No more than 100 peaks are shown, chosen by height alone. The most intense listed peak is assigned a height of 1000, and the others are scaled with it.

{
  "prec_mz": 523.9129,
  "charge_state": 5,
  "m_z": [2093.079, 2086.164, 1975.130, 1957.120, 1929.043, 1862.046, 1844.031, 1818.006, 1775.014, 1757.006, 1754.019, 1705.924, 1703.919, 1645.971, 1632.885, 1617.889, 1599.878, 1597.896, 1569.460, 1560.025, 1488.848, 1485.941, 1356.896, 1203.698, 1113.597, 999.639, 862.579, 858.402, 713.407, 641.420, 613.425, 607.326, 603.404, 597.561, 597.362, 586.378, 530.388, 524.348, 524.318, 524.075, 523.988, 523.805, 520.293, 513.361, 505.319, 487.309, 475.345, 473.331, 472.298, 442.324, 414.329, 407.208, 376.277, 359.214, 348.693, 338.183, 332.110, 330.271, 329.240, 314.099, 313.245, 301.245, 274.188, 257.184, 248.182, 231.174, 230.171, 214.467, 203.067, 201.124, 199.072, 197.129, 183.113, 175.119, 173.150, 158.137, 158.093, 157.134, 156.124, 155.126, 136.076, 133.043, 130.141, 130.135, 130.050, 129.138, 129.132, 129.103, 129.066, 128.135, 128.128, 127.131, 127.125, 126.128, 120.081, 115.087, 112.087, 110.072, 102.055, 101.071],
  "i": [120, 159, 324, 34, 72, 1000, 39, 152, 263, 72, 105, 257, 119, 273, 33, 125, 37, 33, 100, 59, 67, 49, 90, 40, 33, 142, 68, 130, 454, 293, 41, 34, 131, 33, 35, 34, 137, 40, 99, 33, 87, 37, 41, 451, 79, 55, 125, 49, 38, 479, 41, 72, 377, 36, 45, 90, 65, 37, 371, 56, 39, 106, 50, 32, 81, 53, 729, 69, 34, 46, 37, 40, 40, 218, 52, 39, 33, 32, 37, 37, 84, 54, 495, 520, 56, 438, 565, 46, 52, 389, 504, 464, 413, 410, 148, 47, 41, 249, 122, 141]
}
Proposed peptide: [+229.1629]-VIAQLSEC[+57.0215]EK[+229.1629]HK[+229.1629]EK[+229.1629]
How sure: 0.99
Chemical formula: C104[13C]16H203N25[15N]4O32S
Monoisotopic mass: 2614.5288 Da
Mass error: -0.3 ppm
Share of listed intensity explained: 70%
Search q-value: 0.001
Taxon: Homo sapiens
Precursor neutral mass: 2614.528 Da
Residues the ladder does not order: none
Ions assigned:
- 376.277: y1
- 505.319: y2
- 862.579: y3
- 999.639: y4
- 1356.896: y5
- 1485.941: y6
- 1645.971: y7
- 1775.014: y8
- 1862.046: y9
- 1975.130: y10
- 329.240: b1
- 442.324: b2
- 513.361: b3
- 641.420: b4
- 487.309: y2-H2O
- 1757.006: y8-H2O
- 1844.031: y9-H2O
- 1957.120: y10-H2O
- 2086.164: y11-NH3
- 1599.878: b10-NH3
- 301.245: a1
- 414.329: a2
- 613.425: a4
- 183.113: internal LS-H2O
- 201.124: internal LS
- 101.071: imm Q
- 102.055: imm E
- 110.072: imm H
- 133.043: imm C(cam)
- 230.171: whole tag
- 126.128: reporter
- 127.125: reporter
- 127.131: reporter
- 128.128: reporter
- 128.135: reporter
- 129.132: reporter
- 129.138: reporter
- 130.135: reporter
- 130.141: reporter
- 231.174: whole tag 13C

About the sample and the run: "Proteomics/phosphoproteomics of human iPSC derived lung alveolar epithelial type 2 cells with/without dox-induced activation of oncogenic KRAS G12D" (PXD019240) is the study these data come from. Origin (species): Homo sapiens. Conditions of this sample: strain: iPSC line with NKX2-1 GFP and SFTPC tdTomato reporters; material: iPSC-derived alveolar epithelial type 2 cells; genotype: doxycycline-inducible KRAS G12D in AAVS1; extract: whole proteome; tmt mix: doxycycline vs vehicle. For digestion, trypsin was used. Run on Q Exactive HF-X. The peak lists were processed by MaxQuant, which moves fragments of known charge to their 1+ m/z.